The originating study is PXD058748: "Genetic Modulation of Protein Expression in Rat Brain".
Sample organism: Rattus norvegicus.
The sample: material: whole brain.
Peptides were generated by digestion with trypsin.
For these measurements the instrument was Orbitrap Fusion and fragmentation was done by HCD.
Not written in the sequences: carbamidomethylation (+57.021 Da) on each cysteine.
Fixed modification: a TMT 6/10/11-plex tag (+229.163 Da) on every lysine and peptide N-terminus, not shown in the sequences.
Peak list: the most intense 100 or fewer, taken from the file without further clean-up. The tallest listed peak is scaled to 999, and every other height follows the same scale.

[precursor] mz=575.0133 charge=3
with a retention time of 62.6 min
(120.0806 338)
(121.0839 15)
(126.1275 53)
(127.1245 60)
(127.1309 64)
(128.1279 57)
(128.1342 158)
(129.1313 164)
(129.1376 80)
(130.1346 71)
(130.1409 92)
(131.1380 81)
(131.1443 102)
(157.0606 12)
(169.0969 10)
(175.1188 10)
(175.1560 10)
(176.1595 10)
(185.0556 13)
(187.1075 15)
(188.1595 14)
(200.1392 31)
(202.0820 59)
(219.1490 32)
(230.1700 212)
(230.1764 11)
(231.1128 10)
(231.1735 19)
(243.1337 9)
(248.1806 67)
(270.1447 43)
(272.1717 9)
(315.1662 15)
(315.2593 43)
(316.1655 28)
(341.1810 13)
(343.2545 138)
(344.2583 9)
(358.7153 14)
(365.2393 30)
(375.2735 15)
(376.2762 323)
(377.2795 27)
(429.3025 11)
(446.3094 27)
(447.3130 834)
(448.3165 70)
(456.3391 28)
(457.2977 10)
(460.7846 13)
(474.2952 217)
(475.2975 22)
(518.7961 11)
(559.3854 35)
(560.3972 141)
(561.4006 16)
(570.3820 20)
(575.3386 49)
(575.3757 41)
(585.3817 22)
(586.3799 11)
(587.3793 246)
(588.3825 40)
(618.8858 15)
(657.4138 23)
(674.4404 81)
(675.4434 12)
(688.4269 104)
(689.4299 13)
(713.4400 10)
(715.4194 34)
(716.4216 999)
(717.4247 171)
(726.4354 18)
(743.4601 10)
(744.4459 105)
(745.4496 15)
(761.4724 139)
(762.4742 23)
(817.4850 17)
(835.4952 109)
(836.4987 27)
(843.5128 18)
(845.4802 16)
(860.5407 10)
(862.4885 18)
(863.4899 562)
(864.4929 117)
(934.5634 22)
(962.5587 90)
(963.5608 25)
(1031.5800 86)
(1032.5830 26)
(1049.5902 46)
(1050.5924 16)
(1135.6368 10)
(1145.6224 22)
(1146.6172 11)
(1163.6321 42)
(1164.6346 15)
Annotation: b4 at 716.4216 | y2 at 447.3130 | b5 at 863.4899 | imm F at 120.0806 | y1 at 376.2762 | b3 at 587.3793 | b2 at 474.2952 | cleaved tag at 230.1700 | b4 13C at 717.4247 | reporter at 129.1313 | reporter at 128.1342 | y3 at 560.3972 | y5 at 761.4724 | b1 at 343.2545 | b5 13C at 864.4929 | a5 at 835.4952 | y5-NH3 at 744.4459 | a4 at 688.4269 | reporter at 131.1443 | reporter at 130.1409 | b6 at 962.5587 | b7-H2O at 1031.5800 | reporter at 131.1380 | y4 at 674.4404 | reporter at 129.1376 | reporter at 130.1346 | y2 13C at 448.3165 | reporter at 127.1309 | reporter at 127.1245 | internal SN at 202.0820 | reporter at 128.1279 | reporter at 126.1275 | b7 at 1049.5902 | a1 at 315.2593 | b8 at 1163.6321 | b3 13C at 588.3825 | a3 at 559.3854 | y1 13C at 377.2795 | a5 13C at 836.4987 | b7-H2O 13C at 1032.5830 | b6 13C at 963.5608 | y5 13C at 762.4742 | y4-NH3 at 657.4138 | b8-H2O at 1145.6224 | b2 13C at 475.2975 | a6 at 934.5634 | cleaved tag 13C at 231.1735 | y6-NH3 at 843.5128 | b5-H2O at 845.4802 | b7 13C at 1050.5924 | y3 13C at 561.4006 | internal SNI at 315.1662 | b8 13C at 1164.6346 | internal VS at 187.1075 | y5-NH3 13C at 745.4496 | imm F 13C at 121.0839 | a4 13C at 689.4299 | y4 13C at 675.4434 | y2-H2O at 429.3025 | b8-H2O 13C at 1146.6172 | y6 at 860.5407 | internal VS-H2O at 169.0969 | a8 at 1135.6368 | y5-H2O at 743.4601 | b1 13C at 344.2583 | internal LE at 243.1337
Sequences that fit:
#1 LMLEFVSNIAK, 99%
Precursor mass error: +1.5 ppm; Explained intensity: 90%; Backbone bonds with an ion: 10 of 10